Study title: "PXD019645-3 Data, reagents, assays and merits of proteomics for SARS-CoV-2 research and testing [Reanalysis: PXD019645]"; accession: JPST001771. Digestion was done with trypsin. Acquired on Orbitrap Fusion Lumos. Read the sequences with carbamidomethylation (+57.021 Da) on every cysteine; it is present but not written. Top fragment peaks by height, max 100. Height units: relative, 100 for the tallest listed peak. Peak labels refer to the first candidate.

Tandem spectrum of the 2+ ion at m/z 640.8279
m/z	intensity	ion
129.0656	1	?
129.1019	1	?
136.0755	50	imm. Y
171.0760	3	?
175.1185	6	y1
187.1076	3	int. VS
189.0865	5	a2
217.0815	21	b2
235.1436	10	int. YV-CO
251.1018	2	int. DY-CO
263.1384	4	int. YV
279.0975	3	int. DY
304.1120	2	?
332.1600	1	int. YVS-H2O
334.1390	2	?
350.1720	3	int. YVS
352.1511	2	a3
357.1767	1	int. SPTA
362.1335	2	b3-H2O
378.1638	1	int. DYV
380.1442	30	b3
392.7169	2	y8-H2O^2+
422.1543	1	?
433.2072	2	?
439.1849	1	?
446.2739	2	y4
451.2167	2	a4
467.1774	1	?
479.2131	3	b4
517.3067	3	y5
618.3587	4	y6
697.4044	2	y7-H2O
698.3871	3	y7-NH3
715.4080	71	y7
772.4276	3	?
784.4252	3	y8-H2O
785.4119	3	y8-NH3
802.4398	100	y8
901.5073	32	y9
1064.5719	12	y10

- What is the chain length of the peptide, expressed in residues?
  A total of 12 residues.

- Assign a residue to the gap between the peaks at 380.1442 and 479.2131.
  Peak-to-peak difference 99.0689; matches valine (V), residue mass 99.0684.

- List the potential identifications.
  TDYVSPTASALR
Reliability: near certain, 99%